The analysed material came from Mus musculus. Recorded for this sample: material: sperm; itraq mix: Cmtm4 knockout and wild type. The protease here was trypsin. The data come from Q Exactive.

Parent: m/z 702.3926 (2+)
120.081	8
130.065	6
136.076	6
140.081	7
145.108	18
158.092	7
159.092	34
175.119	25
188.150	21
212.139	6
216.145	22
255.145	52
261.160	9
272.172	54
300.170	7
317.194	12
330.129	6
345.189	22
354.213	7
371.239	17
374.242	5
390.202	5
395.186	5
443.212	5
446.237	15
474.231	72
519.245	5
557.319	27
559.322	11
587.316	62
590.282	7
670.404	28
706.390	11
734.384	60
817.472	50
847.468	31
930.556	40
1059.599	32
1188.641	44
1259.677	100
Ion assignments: F immonium (120.081) | cleaved tag (145.108) | y1-NH3 (158.092) | W immonium (159.092) | y1 (175.119) | a1 (188.150) | b1 (216.145) | y2-NH3 (255.145) | internal LF (261.160) | y2 (272.172) | internal LW (300.170) | a2 (317.194) | b2 (345.189) | y3-NH3 (354.213) | y3 (371.239) | internal LFL (374.242) | internal ELF (390.202) | a3 (446.237) | b3 (474.231) | internal EELF (519.245) | y4 (557.319) | a4 (559.322) | b4 (587.316) | y5 (670.404) | a5 (706.390) | b5 (734.384) | y6 (817.472) | b6 (847.468) | y7 (930.556) | y8 (1059.599) | y9 (1188.641)
Top candidate: (itraq4)-AEELFLWVPR 0.99
Mods: an iTRAQ 4-plex tag on the N-terminus | Calculated mass: 1402.7731 Da | Mass error: -1.7 ppm | Bond coverage: 9 of 9 | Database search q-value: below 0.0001 | Source protein: Actin-histidine N-methyltransferase (Setd3, Q91WC0) | Taxon: Mus musculus | Measured neutral mass: 1402.771 Da | Residues whose order the peaks leave open: none